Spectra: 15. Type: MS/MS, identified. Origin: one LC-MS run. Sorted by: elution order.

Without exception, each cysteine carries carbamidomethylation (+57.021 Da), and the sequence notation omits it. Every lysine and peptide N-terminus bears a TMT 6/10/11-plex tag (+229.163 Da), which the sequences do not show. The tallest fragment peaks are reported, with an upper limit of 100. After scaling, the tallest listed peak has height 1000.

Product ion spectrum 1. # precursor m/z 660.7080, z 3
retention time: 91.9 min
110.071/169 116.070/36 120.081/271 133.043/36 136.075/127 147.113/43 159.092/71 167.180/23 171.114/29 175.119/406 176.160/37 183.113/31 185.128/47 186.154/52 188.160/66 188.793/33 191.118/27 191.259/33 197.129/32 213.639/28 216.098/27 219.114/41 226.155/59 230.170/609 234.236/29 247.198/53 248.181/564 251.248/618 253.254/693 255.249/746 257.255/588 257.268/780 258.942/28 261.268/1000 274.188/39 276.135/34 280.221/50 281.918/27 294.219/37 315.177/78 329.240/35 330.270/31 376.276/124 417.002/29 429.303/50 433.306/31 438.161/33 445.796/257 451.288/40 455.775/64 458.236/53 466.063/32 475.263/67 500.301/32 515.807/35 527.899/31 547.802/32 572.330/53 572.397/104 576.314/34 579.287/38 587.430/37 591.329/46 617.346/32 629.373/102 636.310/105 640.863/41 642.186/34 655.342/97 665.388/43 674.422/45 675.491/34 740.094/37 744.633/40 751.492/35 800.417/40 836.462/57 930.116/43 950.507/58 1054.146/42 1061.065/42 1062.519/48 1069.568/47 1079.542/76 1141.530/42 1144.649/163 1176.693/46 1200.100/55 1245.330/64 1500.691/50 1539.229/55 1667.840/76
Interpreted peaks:
175.119: y(1)+
274.188: y(2)+
475.263: y(4)+
576.314: y(5)+
836.462: y(7)+
950.507: y(8)+
1079.542: y(9)+
587.430: b(1)+
294.219: b(1)++
451.288: b(3)++
515.807: b(4)++
1144.649: b(5)+
629.373: b(6)++
458.236: y(4)-NH3+
1062.519: y(9)-NH3+
120.081: imm. F
159.092: imm. W
230.170: whole tag
Proposed peptides: {"KWQENLFTNSVR": "90%"}
Modified residues: only the fixed ones; Monoisotopic mass: 1979.0994 Da; Intensity explained: 21%; Measured neutral mass: 1979.102 Da

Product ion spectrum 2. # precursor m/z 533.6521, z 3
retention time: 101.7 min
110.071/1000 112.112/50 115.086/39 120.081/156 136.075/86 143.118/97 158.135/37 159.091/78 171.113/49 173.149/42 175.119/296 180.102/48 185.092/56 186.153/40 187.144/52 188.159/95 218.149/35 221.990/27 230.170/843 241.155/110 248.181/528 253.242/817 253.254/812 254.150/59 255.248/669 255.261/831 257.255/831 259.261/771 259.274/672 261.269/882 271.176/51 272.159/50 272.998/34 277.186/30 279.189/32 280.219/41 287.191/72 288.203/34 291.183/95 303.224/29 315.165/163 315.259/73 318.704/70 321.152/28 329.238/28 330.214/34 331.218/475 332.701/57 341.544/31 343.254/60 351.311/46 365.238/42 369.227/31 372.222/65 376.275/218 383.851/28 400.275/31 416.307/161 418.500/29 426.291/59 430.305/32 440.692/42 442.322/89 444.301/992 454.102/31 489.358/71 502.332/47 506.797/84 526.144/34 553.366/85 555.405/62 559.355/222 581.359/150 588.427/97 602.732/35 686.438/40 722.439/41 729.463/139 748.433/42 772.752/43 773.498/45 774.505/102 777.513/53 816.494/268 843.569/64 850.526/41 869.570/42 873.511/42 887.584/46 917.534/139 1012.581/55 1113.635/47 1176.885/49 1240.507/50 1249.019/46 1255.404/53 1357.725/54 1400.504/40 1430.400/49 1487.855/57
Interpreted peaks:
175.119: y(1)+
288.203: y(2)+
502.332: y(4)+
559.355: y(5)+
729.463: y(7)+
365.238: y(7)++
816.494: y(8)+
917.534: y(9)+
331.218: b(1)+
444.301: b(2)+
581.359: b(3)+
291.183: b(3)++
271.176: y(2)-NH3+
372.222: y(3)-NH3+
426.291: b(2)-H2O+
332.701: b(4)-H2O++
303.224: a(1)+
416.307: a(2)+
553.366: a(3)+
254.150: int. GLT-H2O
272.159: int. GLT
315.165: int. SGLG
110.071: imm. H
230.170: whole tag
Proposed peptides: {"TLHTTSGLGLTLR": "99%"}
Modified residues: only the fixed ones; Monoisotopic mass: 1597.9354 Da; Intensity explained: 34%; Measured neutral mass: 1597.934 Da

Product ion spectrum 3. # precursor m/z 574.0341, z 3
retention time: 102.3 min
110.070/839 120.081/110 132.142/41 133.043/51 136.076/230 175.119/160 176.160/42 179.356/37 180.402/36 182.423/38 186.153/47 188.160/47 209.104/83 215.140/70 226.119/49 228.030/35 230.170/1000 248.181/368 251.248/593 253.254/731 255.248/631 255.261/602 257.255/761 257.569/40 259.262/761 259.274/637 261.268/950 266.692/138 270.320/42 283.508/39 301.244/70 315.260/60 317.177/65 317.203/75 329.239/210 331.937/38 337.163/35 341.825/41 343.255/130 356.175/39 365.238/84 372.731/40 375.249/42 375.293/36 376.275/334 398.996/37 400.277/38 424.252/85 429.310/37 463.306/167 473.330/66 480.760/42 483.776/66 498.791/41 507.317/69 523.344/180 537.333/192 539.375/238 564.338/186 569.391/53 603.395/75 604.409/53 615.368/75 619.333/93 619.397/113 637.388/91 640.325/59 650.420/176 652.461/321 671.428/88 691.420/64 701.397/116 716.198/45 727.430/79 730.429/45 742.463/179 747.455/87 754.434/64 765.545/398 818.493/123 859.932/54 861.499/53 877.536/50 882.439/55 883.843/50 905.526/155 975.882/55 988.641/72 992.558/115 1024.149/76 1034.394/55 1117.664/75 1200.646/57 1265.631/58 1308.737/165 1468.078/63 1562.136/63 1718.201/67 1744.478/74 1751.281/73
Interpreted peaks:
376.275: y(1)+
463.306: y(2)+
619.397: y(4)+
747.455: y(5)+
818.493: y(6)+
329.239: b(1)+
539.375: b(3)+
652.461: b(4)+
765.545: b(5)+
730.429: y(5)-NH3+
301.244: a(1)+
110.070: imm. H
230.170: whole tag
Proposed peptides: {"VPLLLHAQGVSK": "99%"}
Modified residues: only the fixed ones; Monoisotopic mass: 1719.0813 Da; Intensity explained: 25%; Measured neutral mass: 1719.080 Da
Probably mixed in: LGLGTAYIHGMK (3+), giving b(2)+ 400.277, y(2)+ 507.317, y(3)+ 564.338, b(5)+ 671.428, y(4)+ 701.397, b(6)+ 742.463, b(7)+ 905.526

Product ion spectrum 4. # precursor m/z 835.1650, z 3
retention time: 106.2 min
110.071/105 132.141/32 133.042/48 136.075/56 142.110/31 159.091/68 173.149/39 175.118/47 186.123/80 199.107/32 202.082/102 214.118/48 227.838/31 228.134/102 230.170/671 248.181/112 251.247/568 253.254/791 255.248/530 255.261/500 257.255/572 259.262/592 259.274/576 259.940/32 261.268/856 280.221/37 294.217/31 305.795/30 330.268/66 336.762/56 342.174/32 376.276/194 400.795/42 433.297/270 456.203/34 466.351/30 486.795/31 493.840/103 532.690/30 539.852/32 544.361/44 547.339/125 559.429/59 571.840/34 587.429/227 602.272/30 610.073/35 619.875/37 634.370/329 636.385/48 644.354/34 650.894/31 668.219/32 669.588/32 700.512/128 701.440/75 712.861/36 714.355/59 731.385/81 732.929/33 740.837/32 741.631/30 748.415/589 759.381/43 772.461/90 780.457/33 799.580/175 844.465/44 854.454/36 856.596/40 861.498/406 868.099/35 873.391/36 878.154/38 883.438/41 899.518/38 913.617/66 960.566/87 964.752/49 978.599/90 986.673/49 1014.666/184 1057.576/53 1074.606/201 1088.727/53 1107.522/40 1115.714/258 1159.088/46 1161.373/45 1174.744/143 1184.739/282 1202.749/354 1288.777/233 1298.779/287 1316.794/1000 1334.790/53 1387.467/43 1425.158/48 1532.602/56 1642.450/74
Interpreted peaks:
376.276: y(1)+
433.297: y(2)+
547.339: y(3)+
634.370: y(4)+
748.415: y(5)+
861.498: y(6)+
960.566: y(7)+
1074.606: y(8)+
587.429: b(1)+
294.217: b(1)++
700.512: b(2)+
799.580: b(3)+
856.596: b(4)+
913.617: b(5)+
1014.666: b(6)+
1115.714: b(7)+
1202.749: b(8)+
1316.794: b(9)+
772.461: b(11)++
731.385: y(5)-NH3+
844.465: y(6)-NH3+
1057.576: y(8)-NH3+
1184.739: b(8)-H2O+
1298.779: b(9)-H2O+
559.429: a(1)+
986.673: a(6)+
214.118: int. VGG
230.170: whole tag
Proposed peptides: {"KIVGGTTSNINVLNSNGK": "99%"}
Modified residues: only the fixed ones; Monoisotopic mass: 2502.4738 Da; Intensity explained: 43%; Measured neutral mass: 2502.473 Da

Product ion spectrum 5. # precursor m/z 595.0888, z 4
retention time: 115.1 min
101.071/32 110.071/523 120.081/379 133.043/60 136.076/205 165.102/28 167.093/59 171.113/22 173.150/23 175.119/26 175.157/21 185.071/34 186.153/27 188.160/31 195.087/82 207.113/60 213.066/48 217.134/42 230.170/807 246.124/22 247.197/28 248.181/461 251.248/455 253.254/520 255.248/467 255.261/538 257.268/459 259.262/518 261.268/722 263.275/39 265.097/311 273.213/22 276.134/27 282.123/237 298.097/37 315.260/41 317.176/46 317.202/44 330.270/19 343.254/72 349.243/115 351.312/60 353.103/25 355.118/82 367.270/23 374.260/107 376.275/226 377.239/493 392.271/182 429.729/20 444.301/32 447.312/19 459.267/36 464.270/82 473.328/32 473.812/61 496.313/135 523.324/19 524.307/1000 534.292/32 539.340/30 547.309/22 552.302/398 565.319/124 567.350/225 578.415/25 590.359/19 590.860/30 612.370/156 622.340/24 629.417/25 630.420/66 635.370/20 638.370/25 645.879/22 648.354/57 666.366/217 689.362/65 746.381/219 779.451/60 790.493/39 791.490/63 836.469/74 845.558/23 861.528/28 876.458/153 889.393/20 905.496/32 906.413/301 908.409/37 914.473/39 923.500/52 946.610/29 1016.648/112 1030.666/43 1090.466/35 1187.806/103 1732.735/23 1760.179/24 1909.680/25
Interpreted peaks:
376.275: y(1)+
367.270: y(2)++
1016.648: y(5)+
590.359: y(6)++
317.202: b(1)+
464.270: b(2)+
565.319: b(3)+
666.366: b(4)+
779.451: b(5)+
836.469: b(6)+
923.500: b(7)+
645.879: y(7)-NH3++
547.309: b(3)-H2O+
648.354: b(4)-H2O+
905.496: b(7)-H2O+
638.370: a(4)+
101.071: imm. Q
120.081: imm. F
136.076: imm. Y
230.170: whole tag
Proposed peptides: {"SFTTIGSFQYAPDKK": "90%"}
Modified residues: only the fixed ones; Monoisotopic mass: 2376.3298 Da; Intensity explained: 19%; Measured neutral mass: 2376.326 Da

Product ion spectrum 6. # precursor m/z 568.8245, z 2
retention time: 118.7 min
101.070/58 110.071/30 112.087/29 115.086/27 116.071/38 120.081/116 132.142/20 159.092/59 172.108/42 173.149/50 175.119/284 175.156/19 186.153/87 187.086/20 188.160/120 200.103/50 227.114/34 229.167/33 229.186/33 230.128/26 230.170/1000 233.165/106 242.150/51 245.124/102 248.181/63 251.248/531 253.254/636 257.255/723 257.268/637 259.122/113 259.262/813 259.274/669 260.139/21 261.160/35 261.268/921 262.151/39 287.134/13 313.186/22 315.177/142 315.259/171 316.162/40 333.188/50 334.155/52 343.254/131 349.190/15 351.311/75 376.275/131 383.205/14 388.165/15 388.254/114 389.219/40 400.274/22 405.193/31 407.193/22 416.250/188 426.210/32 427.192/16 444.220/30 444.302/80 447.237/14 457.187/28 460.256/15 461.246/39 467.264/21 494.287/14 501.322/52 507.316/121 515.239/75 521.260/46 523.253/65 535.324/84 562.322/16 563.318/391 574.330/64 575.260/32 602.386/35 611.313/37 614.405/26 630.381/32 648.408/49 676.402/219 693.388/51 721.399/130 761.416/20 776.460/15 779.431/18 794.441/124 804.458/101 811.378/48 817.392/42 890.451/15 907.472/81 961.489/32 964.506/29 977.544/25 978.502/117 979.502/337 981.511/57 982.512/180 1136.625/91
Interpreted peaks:
175.119: y(1)+
262.151: y(2)+
333.188: y(3)+
461.246: y(4)+
574.330: y(5)+
721.399: y(6)+
416.250: b(1)+
563.318: b(2)+
676.402: b(3)+
804.458: b(4)+
245.124: y(2)-NH3+
315.177: y(3)-H2O+
316.162: y(3)-NH3+
444.220: y(4)-NH3+
388.254: a(1)+
535.324: a(2)+
648.408: a(3)+
776.460: a(4)+
101.070: imm. Q
112.087: imm. R-NH3
120.081: imm. F
159.092: imm. W
230.170: whole tag
Proposed peptides: {"WFIQASR": "99%"}
Modified residues: only the fixed ones; Monoisotopic mass: 1135.6341 Da; Intensity explained: 28%; Measured neutral mass: 1135.634 Da

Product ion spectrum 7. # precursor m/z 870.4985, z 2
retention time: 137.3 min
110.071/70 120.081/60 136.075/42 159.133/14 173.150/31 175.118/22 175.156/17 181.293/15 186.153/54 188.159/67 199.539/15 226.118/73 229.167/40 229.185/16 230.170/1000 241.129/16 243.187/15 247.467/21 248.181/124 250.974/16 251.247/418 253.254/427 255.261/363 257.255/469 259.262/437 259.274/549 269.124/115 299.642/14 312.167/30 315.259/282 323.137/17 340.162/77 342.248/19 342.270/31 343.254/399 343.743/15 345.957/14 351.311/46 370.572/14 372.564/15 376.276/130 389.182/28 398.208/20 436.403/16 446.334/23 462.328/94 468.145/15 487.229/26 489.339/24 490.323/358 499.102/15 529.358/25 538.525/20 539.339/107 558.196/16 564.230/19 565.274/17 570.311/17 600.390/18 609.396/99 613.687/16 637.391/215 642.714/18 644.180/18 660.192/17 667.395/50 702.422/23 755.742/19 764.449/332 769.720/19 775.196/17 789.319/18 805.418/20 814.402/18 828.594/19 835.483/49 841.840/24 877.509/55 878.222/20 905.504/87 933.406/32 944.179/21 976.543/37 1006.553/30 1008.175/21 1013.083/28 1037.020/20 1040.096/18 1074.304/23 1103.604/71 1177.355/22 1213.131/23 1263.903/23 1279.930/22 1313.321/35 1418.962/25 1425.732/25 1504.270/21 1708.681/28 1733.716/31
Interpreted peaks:
376.276: y(1)+
539.339: y(2)+
667.395: y(3)+
764.449: y(4)+
835.483: y(5)+
1006.553: y(7)+
1103.604: y(8)+
343.254: b(1)+
490.323: b(2)+
637.391: b(3)+
905.504: b(6)+
976.543: b(7)+
315.259: a(1)+
462.328: a(2)+
609.396: a(3)+
877.509: a(6)+
269.124: int. PGN
340.162: int. PGNA
389.182: int. PQY
565.274: int. PGNAPQ
120.081: imm. F
136.075: imm. Y
230.170: whole tag
Proposed peptides: {"IFFPGNAPQYK": "99%"}
Modified residues: only the fixed ones; Monoisotopic mass: 1738.9812 Da; Intensity explained: 46%; Measured neutral mass: 1738.982 Da

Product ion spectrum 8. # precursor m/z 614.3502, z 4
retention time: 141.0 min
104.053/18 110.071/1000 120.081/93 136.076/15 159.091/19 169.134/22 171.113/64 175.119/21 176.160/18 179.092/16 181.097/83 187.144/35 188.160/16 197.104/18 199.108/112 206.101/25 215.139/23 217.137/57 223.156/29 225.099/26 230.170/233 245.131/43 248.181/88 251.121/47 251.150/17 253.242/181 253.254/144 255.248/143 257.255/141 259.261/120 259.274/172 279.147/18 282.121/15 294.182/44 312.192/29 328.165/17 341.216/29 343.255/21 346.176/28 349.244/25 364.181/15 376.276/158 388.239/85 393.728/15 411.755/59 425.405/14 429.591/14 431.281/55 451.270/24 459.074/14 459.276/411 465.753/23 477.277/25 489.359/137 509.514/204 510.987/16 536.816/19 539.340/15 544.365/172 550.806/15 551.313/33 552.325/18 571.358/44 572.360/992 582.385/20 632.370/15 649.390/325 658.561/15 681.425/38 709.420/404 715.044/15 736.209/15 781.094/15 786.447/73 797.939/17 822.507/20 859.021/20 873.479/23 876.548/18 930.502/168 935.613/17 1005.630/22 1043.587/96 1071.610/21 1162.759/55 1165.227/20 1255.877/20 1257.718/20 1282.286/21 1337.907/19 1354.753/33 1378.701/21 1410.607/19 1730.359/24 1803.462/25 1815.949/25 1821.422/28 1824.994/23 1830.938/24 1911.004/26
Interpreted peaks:
376.276: y(1)+
489.359: y(2)+
649.390: y(3)+
786.447: y(4)+
393.728: y(4)++
873.479: y(5)+
930.502: y(6)+
465.753: y(6)++
1043.587: y(7)+
1257.718: y(9)+
388.239: b(2)+
459.276: b(3)+
572.360: b(4)+
709.420: b(5)+
822.507: b(6)+
411.755: b(6)++
477.277: b(7)++
550.806: b(8)++
632.370: y(3)-NH3+
431.281: a(3)+
544.365: a(4)+
681.425: a(5)+
171.113: int. LG
181.097: int. PT-H2O
187.144: int. TI-CO
197.104: int. SH-CO
199.108: int. PT
215.139: int. TI
217.137: int. LM-CO
223.156: int. LH-CO
225.099: int. SH
245.131: int. LM
251.150: int. LH
282.121: int. GSH
294.182: int. PTI-H2O
312.192: int. PTI
328.165: int. FPT-H2O
346.176: int. FPT
104.053: imm. M
110.071: imm. H
120.081: imm. F
230.170: whole tag
Proposed peptides: {"GTALHLMFPTILGSHCLK": "99%"}
Modified residues: only the fixed ones; Monoisotopic mass: 2453.3693 Da; Intensity explained: 70%; Measured neutral mass: 2453.372 Da

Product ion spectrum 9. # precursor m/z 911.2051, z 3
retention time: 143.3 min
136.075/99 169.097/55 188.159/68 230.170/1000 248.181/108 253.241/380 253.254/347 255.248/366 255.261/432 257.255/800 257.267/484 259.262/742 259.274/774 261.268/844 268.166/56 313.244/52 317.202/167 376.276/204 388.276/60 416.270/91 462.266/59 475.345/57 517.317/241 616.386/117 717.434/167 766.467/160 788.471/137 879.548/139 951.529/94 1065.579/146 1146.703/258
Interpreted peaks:
376.276: y(1)+
475.345: y(2)+
766.467: y(5)+
879.548: y(6)+
1146.703: y(9)+
317.202: b(1)+
416.270: b(2)+
517.317: b(3)+
616.386: b(4)+
717.434: b(5)+
788.471: b(6)+
951.529: b(7)+
1065.579: b(8)+
388.276: a(2)+
268.166: int. PAV
136.075: imm. Y
230.170: whole tag
Proposed peptides: {"SVTVTAYNYKPAVIGSFVK": "99%"}
Modified residues: only the fixed ones; Monoisotopic mass: 2730.5929 Da; Intensity explained: 37%; Measured neutral mass: 2730.593 Da

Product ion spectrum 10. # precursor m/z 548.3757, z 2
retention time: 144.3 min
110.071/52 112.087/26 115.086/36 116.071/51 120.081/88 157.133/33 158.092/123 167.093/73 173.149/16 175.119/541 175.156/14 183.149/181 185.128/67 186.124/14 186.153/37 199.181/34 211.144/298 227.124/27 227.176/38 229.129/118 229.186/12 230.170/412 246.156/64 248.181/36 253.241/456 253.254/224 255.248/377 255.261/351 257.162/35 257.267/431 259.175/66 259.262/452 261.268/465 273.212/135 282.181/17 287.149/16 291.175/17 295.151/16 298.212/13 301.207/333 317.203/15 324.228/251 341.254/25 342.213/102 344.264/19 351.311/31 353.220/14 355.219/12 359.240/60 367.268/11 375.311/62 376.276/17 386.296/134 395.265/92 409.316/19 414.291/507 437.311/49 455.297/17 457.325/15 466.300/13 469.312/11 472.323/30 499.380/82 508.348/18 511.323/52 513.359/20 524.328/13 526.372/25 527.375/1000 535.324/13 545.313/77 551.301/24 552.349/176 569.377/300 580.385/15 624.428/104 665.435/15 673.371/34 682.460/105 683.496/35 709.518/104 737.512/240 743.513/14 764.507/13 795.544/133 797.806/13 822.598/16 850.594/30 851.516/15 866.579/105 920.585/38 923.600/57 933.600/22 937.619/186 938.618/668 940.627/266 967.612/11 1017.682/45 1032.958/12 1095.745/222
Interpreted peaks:
175.119: y(1)+
246.156: y(2)+
359.240: y(3)+
472.323: y(4)+
569.377: y(5)+
682.460: y(6)+
795.544: y(7)+
301.207: b(1)+
414.291: b(2)+
527.375: b(3)+
624.428: b(4)+
737.512: b(5)+
850.594: b(6)+
158.092: y(1)-NH3+
229.129: y(2)-NH3+
342.213: y(3)-NH3+
455.297: y(4)-NH3+
552.349: y(5)-NH3+
665.435: y(6)-NH3+
273.212: a(1)+
386.296: a(2)+
499.380: a(3)+
709.518: a(5)+
822.598: a(6)+
1095.745: parent+
298.212: int. LLA
324.228: int. LLP
395.265: int. PLLA
437.311: int. LLPL
112.087: imm. R-NH3
230.170: whole tag
Proposed peptides: {"ALLPLLAR": "99%"}
Modified residues: only the fixed ones; Monoisotopic mass: 1094.7379 Da; Intensity explained: 48%; Measured neutral mass: 1094.737 Da

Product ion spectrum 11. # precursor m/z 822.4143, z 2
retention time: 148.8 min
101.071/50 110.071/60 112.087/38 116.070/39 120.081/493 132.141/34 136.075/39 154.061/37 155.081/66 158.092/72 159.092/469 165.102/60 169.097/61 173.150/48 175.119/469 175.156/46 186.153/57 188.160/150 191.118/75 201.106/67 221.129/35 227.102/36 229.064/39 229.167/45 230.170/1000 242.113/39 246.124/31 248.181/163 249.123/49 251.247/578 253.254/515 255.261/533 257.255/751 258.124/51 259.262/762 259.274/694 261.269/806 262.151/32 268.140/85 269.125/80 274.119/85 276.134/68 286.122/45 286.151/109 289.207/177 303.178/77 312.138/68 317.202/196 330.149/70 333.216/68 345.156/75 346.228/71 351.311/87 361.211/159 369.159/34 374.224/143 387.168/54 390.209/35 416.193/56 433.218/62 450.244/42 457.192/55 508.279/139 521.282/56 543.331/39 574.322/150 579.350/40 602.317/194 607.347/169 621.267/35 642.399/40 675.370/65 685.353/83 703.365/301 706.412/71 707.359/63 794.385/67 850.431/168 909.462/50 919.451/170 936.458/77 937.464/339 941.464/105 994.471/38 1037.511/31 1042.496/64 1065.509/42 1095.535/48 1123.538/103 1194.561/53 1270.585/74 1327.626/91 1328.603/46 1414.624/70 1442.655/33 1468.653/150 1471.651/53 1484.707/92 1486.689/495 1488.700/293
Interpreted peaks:
175.119: y(1)+
303.178: y(2)+
450.244: y(3)+
521.282: y(4)+
707.359: y(5)+
794.385: y(6)+
941.464: y(7)+
1042.496: y(8)+
1270.585: y(10)+
1327.626: y(11)+
317.202: b(1)+
374.224: b(2)+
602.317: b(4)+
703.365: b(5)+
850.431: b(6)+
937.464: b(7)+
1123.538: b(8)+
158.092: y(1)-NH3+
286.151: y(2)-NH3+
433.218: y(3)-NH3+
685.353: b(5)-H2O+
919.451: b(7)-H2O+
289.207: a(1)+
346.228: a(2)+
574.322: a(4)+
675.370: a(5)+
286.122: int. GPM
312.138: int. PMT-H2O
330.149: int. PMT
345.156: int. SWA
387.168: int. GPMT
101.071: imm. Q
112.087: imm. R-NH3
120.081: imm. F
159.092: imm. W
230.170: whole tag
Proposed peptides: {"SGPMTFSWAFQR": "99%"}
Modified residues: only the fixed ones; Monoisotopic mass: 1642.8129 Da; Intensity explained: 40%; Measured neutral mass: 1642.814 Da

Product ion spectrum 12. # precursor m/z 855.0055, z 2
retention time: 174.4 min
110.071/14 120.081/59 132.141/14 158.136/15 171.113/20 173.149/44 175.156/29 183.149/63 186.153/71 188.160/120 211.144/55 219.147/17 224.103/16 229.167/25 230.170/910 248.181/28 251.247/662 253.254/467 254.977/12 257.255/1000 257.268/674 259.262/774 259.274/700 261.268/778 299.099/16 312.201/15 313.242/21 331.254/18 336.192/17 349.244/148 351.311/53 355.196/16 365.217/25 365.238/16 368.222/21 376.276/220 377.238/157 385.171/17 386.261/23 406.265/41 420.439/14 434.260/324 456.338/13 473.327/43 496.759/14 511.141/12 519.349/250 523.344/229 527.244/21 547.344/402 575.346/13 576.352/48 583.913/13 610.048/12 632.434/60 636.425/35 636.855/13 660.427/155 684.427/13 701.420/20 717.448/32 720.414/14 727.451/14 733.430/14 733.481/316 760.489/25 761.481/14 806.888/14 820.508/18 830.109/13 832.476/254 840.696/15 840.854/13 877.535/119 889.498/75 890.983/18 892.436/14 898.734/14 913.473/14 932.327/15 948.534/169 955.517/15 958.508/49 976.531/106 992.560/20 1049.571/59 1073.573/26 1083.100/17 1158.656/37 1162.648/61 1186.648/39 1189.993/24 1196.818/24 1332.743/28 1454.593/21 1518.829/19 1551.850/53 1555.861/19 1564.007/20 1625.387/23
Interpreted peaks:
376.276: y(1)+
523.344: y(2)+
636.425: y(3)+
733.481: y(4)+
820.508: y(5)+
877.535: y(6)+
992.560: y(7)+
377.238: b(1)+
434.260: b(2)+
547.344: b(3)+
660.427: b(4)+
717.448: b(5)+
832.476: b(6)+
889.498: b(7)+
976.531: b(8)+
1073.573: b(9)+
349.244: a(1)+
406.265: a(2)+
519.349: a(3)+
632.434: a(4)+
948.534: a(8)+
355.196: int. GSPL
120.081: imm. F
230.170: whole tag
Proposed peptides: {"FGLLGDGSPLFK": "99%"}
Modified residues: only the fixed ones; Monoisotopic mass: 1707.9965 Da; Intensity explained: 38%; Measured neutral mass: 1707.996 Da

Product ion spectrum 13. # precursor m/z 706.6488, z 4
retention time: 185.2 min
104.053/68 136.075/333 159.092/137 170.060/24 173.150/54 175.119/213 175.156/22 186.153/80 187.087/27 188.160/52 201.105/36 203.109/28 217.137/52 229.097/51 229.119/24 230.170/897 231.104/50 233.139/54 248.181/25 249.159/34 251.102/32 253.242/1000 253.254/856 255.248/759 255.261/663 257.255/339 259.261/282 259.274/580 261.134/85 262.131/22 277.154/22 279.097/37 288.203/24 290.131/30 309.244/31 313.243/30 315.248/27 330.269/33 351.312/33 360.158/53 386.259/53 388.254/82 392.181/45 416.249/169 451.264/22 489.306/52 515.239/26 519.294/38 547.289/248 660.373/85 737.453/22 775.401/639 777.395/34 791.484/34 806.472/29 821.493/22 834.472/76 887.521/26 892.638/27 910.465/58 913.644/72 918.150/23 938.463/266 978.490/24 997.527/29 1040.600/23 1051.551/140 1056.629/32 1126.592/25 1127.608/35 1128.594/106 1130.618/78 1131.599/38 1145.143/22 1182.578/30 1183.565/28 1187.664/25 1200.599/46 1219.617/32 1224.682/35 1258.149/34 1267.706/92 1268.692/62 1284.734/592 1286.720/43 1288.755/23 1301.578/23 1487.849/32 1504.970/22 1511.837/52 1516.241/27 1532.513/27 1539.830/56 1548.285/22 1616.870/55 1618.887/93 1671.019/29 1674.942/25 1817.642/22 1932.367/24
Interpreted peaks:
175.119: y(1)+
288.203: y(2)+
451.264: y(3)+
1056.629: y(6)+
1284.734: y(8)+
821.493: y(9)++
416.249: b(1)+
547.289: b(2)+
660.373: b(3)+
775.401: b(4)+
938.463: b(5)+
1051.551: b(6)+
1182.578: b(7)+
1539.830: b(8)+
1268.692: b(14)++
1267.706: y(8)-NH3+
1618.887: b(9)-H2O+
388.254: a(1)+
519.294: a(2)+
910.465: a(5)+
360.158: int. MLD
392.181: int. LDY
834.472: int. PMTFK
104.053: imm. M
136.075: imm. Y
159.092: imm. W
230.170: whole tag
Proposed peptides: {"WMLDYLMKPMTFKYIR": "99%"}
Modified residues: only the fixed ones; Monoisotopic mass: 2822.5658 Da; Intensity explained: 40%; Measured neutral mass: 2822.566 Da

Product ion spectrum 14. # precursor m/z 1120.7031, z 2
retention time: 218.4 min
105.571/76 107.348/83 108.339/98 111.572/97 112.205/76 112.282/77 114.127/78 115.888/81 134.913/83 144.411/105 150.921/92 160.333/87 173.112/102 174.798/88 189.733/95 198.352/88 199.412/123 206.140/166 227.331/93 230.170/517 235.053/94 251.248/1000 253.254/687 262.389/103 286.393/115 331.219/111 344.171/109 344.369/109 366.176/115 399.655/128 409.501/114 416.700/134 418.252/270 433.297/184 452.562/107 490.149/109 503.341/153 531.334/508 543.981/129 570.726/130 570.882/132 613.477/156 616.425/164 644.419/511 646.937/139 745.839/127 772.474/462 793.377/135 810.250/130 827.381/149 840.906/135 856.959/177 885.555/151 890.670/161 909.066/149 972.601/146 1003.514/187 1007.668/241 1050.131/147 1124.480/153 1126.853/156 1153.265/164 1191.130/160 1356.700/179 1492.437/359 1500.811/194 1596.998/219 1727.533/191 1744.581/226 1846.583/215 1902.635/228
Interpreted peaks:
433.297: y(2)+
1596.998: y(14)+
331.219: b(1)+
418.252: b(2)+
531.334: b(3)+
644.419: b(4)+
772.474: b(5)+
885.555: b(6)+
972.601: b(7)+
503.341: a(3)+
616.425: a(4)+
230.170: whole tag
Proposed peptides: {"TSIIQLSPLAALSVLAGK": "90%"}
Modified residues: only the fixed ones; Monoisotopic mass: 2239.3921 Da; Intensity explained: 27%; Measured neutral mass: 2239.392 Da

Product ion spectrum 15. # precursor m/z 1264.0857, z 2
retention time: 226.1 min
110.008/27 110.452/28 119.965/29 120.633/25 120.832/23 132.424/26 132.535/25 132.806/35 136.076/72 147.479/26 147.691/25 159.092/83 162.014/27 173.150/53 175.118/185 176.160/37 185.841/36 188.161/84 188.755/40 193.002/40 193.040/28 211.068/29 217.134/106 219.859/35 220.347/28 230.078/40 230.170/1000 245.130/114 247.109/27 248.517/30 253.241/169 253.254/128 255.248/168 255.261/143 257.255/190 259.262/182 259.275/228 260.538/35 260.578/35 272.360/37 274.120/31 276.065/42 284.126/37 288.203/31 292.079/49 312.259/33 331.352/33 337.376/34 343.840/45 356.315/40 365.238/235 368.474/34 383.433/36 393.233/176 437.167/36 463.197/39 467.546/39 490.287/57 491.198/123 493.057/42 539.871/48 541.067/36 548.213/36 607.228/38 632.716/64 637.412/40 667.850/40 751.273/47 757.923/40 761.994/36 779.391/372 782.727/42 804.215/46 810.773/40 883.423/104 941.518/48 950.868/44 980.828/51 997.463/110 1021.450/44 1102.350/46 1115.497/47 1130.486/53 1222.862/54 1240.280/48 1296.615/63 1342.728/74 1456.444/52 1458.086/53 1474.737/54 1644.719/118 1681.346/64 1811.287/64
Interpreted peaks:
175.118: y(1)+
288.203: y(2)+
779.391: y(6)+
393.233: b(1)+
490.287: b(2)+
883.423: b(5)+
997.463: b(6)+
365.238: a(1)+
491.198: int. PFMD
136.076: imm. Y
159.092: imm. W
230.170: whole tag
Proposed peptides: {"YPFMDNYTSWVDCMLSLR": "90%"}
Modified residues: only the fixed ones; Monoisotopic mass: 2526.1585 Da; Intensity explained: 36%; Measured neutral mass: 2526.157 Da

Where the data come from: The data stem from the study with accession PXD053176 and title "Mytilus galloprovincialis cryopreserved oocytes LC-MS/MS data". Taxonomy: Mytilus galloprovincialis. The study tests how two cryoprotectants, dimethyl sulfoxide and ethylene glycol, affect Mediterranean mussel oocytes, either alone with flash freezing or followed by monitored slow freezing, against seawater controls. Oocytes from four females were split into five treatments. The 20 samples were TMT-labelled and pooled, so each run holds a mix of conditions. Sample conditions: material: oocytes; multiplexed conditions: seawater control, DMSO 1.5 M, ethylene glycol 1.5 M, each cryoprotectant with flash freezing or monitored slow freezing; fraction: 8. Digestion was done with trypsin. Spectra from LTQ Orbitrap Elite.